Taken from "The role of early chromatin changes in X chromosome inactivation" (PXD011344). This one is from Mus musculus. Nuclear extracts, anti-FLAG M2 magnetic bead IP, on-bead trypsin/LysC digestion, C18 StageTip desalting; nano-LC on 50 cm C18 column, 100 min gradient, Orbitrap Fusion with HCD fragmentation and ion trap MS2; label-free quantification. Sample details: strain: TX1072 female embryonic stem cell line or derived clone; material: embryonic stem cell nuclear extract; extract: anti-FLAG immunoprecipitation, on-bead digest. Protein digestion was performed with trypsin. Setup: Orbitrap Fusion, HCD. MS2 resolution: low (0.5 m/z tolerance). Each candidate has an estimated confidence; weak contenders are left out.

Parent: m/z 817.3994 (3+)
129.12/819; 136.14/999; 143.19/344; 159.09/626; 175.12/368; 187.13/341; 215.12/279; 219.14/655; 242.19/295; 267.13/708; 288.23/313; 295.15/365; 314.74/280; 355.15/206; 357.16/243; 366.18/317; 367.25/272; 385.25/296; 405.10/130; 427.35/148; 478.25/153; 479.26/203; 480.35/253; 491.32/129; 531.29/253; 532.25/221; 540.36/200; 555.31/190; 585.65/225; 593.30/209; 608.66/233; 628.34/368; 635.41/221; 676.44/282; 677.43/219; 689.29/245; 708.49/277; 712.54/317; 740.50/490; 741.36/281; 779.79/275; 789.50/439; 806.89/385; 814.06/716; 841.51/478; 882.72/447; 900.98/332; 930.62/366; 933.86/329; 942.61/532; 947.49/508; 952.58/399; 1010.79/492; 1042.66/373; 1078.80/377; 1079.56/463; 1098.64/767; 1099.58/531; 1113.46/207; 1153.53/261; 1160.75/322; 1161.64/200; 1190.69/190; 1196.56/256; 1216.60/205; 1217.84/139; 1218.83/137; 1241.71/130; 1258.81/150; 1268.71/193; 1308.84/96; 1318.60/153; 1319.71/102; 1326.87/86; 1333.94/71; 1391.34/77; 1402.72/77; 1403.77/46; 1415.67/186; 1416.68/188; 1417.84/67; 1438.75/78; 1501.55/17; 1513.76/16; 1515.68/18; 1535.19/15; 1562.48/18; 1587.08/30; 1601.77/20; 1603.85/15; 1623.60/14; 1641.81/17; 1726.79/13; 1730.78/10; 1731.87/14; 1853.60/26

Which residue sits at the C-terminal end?
K, that is, lysine.

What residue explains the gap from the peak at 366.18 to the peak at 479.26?
A gap of 113.08 fits leucine or isoleucine (L/I), residue mass 113.08.

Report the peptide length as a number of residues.
21 amino acid residues.

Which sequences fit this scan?
YMALIKEWPGYGSTLFDVECK, probability 0.99

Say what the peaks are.
y1-H2O 129.12; imm(Y) 136.14; imm(W) 159.09; a2 267.13; b2 295.15; b3 366.18; y7++ 427.35; y4 478.25; b4 479.26; y5 593.30; y13++ 708.49; y6 740.50; y6 13C 741.36; y19++ 1078.80; y10 1098.64; y10 13C 1099.58; y12 1318.60; y12 13C 1319.71; y13 1415.67; y13 13C 1416.68; y14 1601.77; y15 1730.78

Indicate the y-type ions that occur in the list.
y4, y5, y6, y7, y10, y12, y13, y14, y15 and y19.

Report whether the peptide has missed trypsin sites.
Missed after K6; count 1.

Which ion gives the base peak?
m/z 136.14, ion imm(Y), the immonium ion of tyrosine.